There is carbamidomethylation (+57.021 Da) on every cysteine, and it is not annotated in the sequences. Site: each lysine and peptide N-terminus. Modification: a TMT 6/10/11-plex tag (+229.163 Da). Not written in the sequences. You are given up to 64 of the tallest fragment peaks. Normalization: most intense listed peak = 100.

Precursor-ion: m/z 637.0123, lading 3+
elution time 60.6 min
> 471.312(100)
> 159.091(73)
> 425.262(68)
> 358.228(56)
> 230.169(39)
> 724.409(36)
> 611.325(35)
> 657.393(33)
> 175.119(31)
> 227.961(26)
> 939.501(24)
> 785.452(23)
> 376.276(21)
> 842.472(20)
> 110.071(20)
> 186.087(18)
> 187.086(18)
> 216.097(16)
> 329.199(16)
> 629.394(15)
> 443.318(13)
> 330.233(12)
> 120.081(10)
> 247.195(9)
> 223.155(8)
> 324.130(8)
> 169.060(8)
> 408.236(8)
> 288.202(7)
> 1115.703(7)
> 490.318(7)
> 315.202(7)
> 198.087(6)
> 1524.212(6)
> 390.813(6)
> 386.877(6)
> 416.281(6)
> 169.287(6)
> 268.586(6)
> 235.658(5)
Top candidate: QIWQGQSQIADHLR
Posterior probability: 0.99
Could also be: none close
Modifications: only the fixed ones
Calculated monoisotopic mass: 1908.0169 Da
Precursor mass error: -0.9 ppm
Explained intensity: 79%
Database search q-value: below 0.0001
Protein: Ergic53, isoform A (ergic53, Q9V3A8)
Species: Drosophila melanogaster
Measured neutral mass: 1908.015 Da
Order taken from the database: S7-Q8, A10-D11
Assignments: immonium H = 110.071; immonium W = 159.091; y1 = 175.119; int. QG = 186.087; int. QS-H2O = 198.087; int. QS = 216.097; whole tag = 230.169; y2 = 288.202; int. ADH = 324.130; a1 = 330.233; b1 = 358.228; y3-NH3 = 408.236; y3 = 425.262; a2 = 443.318; b2 = 471.312; y5 = 611.325; a3 = 629.394; b3 = 657.393; y6 = 724.409; b4 = 785.452; b5 = 842.472; y8 = 939.501

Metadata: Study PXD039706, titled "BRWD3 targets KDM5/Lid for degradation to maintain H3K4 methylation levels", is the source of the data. Sample: Drosophila melanogaster. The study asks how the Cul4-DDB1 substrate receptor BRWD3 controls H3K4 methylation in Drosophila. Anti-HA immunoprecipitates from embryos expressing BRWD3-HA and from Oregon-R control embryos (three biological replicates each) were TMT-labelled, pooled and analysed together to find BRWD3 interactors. Experimental condition: material: embryos; time: 18-24 h after egg laying; extract: anti-HA immunoprecipitation; mixed conditions: BRWD3-HA IP and Oregon-R control IP, 3 replicates each. The sample was digested using trypsin. The instrument was Orbitrap Fusion, and the fragmentation method was HCD.